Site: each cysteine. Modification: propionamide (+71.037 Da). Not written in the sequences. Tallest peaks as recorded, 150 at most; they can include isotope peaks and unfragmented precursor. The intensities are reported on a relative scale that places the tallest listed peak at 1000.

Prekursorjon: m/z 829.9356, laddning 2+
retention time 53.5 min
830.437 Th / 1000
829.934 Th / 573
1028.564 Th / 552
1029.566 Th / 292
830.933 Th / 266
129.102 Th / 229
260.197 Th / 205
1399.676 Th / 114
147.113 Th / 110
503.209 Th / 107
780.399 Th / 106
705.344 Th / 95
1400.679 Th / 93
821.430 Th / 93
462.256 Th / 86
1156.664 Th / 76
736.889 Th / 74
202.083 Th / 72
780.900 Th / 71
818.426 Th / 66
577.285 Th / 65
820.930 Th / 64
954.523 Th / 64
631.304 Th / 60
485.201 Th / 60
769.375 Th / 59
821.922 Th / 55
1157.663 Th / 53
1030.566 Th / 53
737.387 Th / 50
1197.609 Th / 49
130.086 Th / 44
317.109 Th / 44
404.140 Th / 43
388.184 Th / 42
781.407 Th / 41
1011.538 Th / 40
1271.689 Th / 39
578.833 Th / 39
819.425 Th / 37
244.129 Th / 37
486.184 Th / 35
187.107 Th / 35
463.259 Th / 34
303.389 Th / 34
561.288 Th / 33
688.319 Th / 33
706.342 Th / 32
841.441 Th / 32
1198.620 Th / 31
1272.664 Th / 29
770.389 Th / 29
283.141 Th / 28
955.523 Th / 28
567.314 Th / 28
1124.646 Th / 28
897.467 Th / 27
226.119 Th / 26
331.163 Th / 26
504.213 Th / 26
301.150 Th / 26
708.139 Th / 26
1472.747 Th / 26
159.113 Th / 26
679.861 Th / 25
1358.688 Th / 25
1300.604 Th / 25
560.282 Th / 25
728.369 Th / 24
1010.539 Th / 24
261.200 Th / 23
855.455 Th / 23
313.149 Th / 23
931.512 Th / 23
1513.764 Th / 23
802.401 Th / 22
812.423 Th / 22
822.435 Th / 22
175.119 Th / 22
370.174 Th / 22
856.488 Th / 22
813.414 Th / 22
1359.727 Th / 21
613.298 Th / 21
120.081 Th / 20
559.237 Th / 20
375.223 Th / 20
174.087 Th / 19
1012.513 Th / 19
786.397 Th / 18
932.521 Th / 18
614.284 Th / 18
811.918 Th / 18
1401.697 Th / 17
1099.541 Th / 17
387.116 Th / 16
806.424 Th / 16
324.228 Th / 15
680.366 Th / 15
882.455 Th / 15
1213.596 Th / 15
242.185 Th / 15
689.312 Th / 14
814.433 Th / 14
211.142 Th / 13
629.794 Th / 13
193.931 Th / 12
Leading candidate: VSNSDKPLIQDSDLK
Confidence: 0.99
Mods: none; Calculated monoisotopic mass: 1657.8523 Da; Error: +2.6 ppm; Explained intensity: 87%; Cleavages seen: 14 of 14; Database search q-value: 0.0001; Species: Homo sapiens; Measured neutral mass: 1657.857 Da; Order not fixed by the main ion series: none
Peak assignments:
* 129.102 = y1-H2O
* 130.086 = y1-NH3
* 147.113 = y1
* 159.113 = a2
* 174.087 = int. SN-CO
* 187.107 = b2
* 202.083 = int. SN
* 211.142 = int. PL
* 242.185 = y2-H2O
* 244.129 = int. DK
* 260.197 = y2
* 261.200 = y2 isotope
* 283.141 = b3-H2O
* 301.150 = b3
* 313.149 = int. SDK-H2O
* 317.109 = int. NSD
* 324.228 = int. PLI
* 331.163 = int. SDK
* 370.174 = b4-H2O
* 375.223 = y3
* 388.184 = b4
* 404.140 = int. SNSD
* 462.256 = y4
* 463.259 = y4 isotope
* 485.201 = b5-H2O
* 486.184 = b5-NH3
* 503.209 = b5
* 504.213 = b5 isotope
* 567.314 = int. PLIQD
* 577.285 = y5
* 578.833 = y10++
* 613.298 = b6-H2O
* 614.284 = b6-NH3
* 631.304 = b6
* 679.861 = y12++
* 680.366 = y12++ isotope
* 688.319 = y6-NH3
* 705.344 = y6
* 706.342 = y6 isotope
* 736.889 = y13++
* 737.387 = y13++ isotope
* 780.399 = y14++
* 780.900 = y14++ isotope
* 781.407 = y14++ 2nd isotope
* 818.426 = y7
* 819.425 = y7 isotope
* 820.930 = p-H2O++
* 821.430 = p-NH3++
* 829.934 = p++
* 830.437 = p++ isotope
* 830.933 = p++ 2nd isotope
* 841.441 = b8
* 931.512 = y8
* 932.521 = y8 isotope
* 954.523 = b9
* 955.523 = b9 isotope
* 1010.539 = y9-H2O
* 1011.538 = y9-NH3
* 1028.564 = y9
* 1029.566 = y9 isotope
* 1030.566 = y9 2nd isotope
* 1156.664 = y10
* 1157.663 = y10 isotope
* 1197.609 = b11
* 1198.620 = b11 isotope
* 1271.689 = y11
* 1399.676 = b13
* 1400.679 = b13 isotope
* 1472.747 = y13

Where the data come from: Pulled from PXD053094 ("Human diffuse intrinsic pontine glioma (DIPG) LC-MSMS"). Sample origin: Homo sapiens. Conditions of this sample: material: anti-Flag immunoprecipitate from whole-cell lysate; extract: Flag affinity pull-down, SDS-PAGE gel bands. Proteins were cut into peptides with trypsin. These are HCD spectra acquired on Q Exactive HF.